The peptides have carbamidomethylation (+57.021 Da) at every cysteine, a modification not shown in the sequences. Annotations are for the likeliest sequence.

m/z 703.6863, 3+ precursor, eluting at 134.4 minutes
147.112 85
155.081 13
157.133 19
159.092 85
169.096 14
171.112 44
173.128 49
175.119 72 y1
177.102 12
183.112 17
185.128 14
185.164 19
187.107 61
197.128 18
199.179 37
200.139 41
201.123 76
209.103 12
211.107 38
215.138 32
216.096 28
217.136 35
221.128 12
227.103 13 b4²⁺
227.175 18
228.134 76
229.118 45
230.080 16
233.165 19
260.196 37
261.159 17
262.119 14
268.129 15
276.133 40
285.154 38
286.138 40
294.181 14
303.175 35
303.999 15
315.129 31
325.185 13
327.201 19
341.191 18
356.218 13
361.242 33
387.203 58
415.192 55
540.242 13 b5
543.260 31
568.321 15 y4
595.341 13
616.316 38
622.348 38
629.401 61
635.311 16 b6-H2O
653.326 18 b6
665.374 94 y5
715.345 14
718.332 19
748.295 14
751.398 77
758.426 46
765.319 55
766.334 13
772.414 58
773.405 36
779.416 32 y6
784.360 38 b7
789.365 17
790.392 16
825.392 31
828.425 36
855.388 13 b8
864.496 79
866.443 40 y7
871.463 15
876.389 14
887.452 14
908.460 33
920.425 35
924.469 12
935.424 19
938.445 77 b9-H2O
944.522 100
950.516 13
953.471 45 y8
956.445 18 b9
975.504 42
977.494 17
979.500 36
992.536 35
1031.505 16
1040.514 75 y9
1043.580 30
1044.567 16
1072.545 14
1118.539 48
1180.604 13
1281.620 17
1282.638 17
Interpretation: DSLHSLMATLSSSNPFFVR
Assignment confidence: almost certain, 99%
Bond coverage: 13 of 18
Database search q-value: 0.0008
Protein: Unconventional myosin-X (MYO10, Q9HD67)
Residues: 617-635
Protein's organism: Homo sapiens

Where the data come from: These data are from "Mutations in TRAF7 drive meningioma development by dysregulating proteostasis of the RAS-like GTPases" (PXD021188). The sample originates from Homo sapiens. Conditions of this sample: material: primary meningeal cells; extract: tryptic digest, total proteome. Proteins were proteolysed with trypsin. Run on Q Exactive HF.